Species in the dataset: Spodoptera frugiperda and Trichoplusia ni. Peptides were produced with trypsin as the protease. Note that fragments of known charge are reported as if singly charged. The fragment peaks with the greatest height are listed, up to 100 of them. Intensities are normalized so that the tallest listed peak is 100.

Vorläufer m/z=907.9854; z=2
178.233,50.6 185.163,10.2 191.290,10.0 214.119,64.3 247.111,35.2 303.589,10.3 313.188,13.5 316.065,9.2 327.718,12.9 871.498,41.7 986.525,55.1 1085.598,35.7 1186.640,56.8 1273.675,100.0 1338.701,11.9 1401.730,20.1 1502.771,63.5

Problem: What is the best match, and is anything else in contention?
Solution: VNVTQSTVDQAIELAAR
Probability correct: 0.99
Competing matches: none close

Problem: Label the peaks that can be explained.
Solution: y8 871.498; y9 986.525; y10 1085.598; y11 1186.640; y12 1273.675; y13 1401.730; y14 1502.771; b2 214.119; b3 313.188

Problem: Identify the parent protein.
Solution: Uncharacterized protein LOC113492293 (LOC113492293, A0A7E5VB78, Trichoplusia ni), residues 622 to 638 (shared; other genes: 1).

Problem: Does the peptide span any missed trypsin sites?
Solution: Zero missed sites.

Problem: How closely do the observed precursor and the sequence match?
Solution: Theoretical m/z 907.9840; mass error +1.6 ppm.